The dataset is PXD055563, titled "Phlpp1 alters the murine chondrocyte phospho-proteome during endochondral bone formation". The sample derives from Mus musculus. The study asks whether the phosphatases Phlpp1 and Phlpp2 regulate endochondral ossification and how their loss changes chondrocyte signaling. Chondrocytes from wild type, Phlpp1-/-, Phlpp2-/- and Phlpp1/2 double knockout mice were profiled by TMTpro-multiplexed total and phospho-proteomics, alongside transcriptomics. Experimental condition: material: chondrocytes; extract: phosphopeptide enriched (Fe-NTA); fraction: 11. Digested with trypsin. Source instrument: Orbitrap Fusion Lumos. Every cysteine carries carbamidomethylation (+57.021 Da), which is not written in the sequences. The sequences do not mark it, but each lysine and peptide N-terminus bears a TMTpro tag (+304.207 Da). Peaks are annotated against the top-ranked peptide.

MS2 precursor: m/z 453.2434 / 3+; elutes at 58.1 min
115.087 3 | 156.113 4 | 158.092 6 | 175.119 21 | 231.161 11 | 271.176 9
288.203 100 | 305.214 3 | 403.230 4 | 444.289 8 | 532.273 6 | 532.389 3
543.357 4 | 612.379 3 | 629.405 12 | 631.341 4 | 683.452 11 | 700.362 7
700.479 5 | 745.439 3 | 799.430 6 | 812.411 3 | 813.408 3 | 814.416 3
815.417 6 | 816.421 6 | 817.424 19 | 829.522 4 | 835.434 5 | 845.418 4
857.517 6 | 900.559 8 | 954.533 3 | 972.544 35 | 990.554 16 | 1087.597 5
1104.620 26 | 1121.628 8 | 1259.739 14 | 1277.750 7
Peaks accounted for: 175.119 y1 +R, 288.203 y2 +L, 403.230 y3 +D, 532.273 y4 +E, 631.341 y5 +V, 231.161 b1(2+) +R, 158.092 y1-NH3, 271.176 y2-NH3, 700.362 y6-H3PO4, 799.430 y7-H3PO4, 543.357 b2-NH3, 629.405 b3-H3PO4, 857.517 b5-H3PO4, 972.544 b6-H3PO4, 532.389 a2, 305.214 tag ion
Shortlist:
  RVS[Phospho]VEDLR (prob. 0.99)
Molecular formula: C48[13C]7H98N15[15N]2O20P
Precursor error: -0.3 ppm
Intensity explained: 57%
Backbone bonds with an ion: 6 of 7
Neutral mass: 1356.708 Da
Residues the ladder does not order: V2-S3